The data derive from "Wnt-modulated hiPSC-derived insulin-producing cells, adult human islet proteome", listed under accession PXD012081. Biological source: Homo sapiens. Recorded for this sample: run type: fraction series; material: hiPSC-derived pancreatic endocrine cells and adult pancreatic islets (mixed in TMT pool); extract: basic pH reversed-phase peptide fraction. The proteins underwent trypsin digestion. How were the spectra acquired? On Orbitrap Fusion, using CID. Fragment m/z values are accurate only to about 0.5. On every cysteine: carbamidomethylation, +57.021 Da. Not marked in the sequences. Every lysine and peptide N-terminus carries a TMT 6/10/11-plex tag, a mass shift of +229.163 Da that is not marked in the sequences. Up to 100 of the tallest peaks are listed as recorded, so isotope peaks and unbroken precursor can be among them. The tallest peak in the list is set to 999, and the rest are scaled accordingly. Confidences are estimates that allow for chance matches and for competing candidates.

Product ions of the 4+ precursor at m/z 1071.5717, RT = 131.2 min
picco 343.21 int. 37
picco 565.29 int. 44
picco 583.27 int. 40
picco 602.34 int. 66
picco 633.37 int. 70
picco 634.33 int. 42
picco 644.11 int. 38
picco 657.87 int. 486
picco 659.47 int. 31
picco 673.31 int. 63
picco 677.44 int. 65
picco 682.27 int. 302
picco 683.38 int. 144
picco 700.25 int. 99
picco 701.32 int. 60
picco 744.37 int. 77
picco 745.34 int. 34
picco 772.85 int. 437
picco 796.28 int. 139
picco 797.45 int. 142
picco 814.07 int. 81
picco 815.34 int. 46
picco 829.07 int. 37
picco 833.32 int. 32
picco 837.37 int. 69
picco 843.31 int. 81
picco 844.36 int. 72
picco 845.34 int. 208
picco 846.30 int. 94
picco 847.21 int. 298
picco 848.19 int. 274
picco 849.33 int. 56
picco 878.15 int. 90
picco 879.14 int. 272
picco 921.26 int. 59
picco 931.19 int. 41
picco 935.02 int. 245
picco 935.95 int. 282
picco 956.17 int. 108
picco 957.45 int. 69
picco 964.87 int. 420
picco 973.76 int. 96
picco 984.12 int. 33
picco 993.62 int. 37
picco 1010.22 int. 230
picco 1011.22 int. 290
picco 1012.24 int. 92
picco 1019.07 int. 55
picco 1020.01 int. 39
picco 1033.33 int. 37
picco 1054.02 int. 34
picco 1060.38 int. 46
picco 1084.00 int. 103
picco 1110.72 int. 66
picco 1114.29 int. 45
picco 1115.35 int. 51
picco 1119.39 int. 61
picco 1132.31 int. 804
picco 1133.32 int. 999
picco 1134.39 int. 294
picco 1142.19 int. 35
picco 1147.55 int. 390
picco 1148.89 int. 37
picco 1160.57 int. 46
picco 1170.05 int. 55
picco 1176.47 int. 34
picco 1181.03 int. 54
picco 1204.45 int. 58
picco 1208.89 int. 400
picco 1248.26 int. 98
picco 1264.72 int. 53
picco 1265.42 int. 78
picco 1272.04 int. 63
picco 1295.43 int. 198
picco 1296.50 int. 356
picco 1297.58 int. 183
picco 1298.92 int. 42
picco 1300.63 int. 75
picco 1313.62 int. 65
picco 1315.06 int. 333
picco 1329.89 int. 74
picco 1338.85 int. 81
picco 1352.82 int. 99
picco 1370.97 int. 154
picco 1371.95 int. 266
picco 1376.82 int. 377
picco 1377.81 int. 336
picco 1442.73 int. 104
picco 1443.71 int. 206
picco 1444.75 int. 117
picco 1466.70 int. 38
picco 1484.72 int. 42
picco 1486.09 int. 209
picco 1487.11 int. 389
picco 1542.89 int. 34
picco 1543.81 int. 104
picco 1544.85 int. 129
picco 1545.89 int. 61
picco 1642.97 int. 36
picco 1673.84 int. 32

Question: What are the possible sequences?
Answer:
1) GVSEAAVLKPSEELPAEATSSVEPEKDSGSAAEAPR (very strong)

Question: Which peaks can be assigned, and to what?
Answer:
- 343.21: y3
- 845.34: y9
- 659.47: y11++
- 1543.81: y13
- 973.76: y17++
- 1264.72: y23++
- 1486.09: y27++
- 602.34: b4
- 673.31: b5
- 744.37: b6
- 843.31: b7
- 657.87: b9++
- 814.07: b12++
- 935.02: b14++
- 1019.07: b16++
- 1084.00: b17++
- 1119.39: b18++
- 1370.97: b23++
- 1300.63: y11-NH3
- 745.34: b6 isotope
- 846.30: y9 isotope

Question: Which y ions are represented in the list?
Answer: y3, y9, y11, y13, y17, y23 and y27.

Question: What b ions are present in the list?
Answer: b4, b5, b6, b7, b9, b12, b14, b16, b17, b18 and b23.